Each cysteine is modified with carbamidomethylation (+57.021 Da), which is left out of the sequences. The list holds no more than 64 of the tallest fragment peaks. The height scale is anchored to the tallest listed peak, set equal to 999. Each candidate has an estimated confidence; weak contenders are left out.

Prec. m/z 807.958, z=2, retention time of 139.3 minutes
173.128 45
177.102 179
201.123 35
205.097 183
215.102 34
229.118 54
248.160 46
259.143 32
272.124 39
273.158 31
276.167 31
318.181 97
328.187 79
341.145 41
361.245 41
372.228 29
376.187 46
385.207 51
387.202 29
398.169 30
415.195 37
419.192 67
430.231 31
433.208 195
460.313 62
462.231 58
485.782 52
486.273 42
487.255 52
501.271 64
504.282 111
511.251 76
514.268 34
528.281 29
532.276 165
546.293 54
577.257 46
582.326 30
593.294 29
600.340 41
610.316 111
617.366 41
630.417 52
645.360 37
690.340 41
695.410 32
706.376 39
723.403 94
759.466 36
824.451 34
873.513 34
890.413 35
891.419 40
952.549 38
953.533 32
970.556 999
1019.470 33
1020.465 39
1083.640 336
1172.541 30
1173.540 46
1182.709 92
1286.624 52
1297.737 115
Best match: GFLDVLPNEGLVLTK
Match confidence: near certain
PTMs: none
Explained intensity: 72%
Source protein: DUF505 domain-containing protein (aq_752, O66955)
Residues: 537-551
Protein's organism: Aquifex aeolicus
Residues the ladder does not order: G1-F2, P7-N8, G10-L11, T14-K15
Fragment ions: {"y2": 248.160, "y3": 361.245, "y4": 460.313, "y6": 630.417, "y7": 759.466, "y9": 970.556, "y9++": 485.782, "y10": 1083.640, "y11": 1182.709, "y12": 1297.737, "b2": 205.097, "b3": 318.181, "b4": 433.208, "b5": 532.276, "b6": 645.360, "y9-H2O": 952.549, "y9-NH3": 953.533, "b4-H2O": 415.195, "b5-H2O": 514.268, "a2": 177.102, "a5": 504.282, "a6": 617.366, "int(LD-CO)": 201.123, "int(DV)": 215.102, "int(LD)": 229.118, "int(LDV)": 328.187, "int(PNE)": 341.145, "int(FLD)": 376.187, "int(PNEG)": 398.169, "int(PNEGL)": 511.251, "int(PNEGLV)": 610.316}

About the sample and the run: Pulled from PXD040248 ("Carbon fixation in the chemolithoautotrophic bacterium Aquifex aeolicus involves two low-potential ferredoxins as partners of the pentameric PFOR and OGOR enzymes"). The origin of the sample is Aquifex aeolicus. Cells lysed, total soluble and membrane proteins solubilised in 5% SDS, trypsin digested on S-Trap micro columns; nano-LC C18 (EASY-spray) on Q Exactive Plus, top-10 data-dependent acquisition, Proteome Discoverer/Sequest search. Conditions of this sample: strain: VF5; material: cells; medium: SME mineral medium with thiosulfate under H2/CO2; time: late exponential phase; extract: total protein extract (5% SDS), S-Trap digestion. Digestion: trypsin. The fragments were produced by HCD.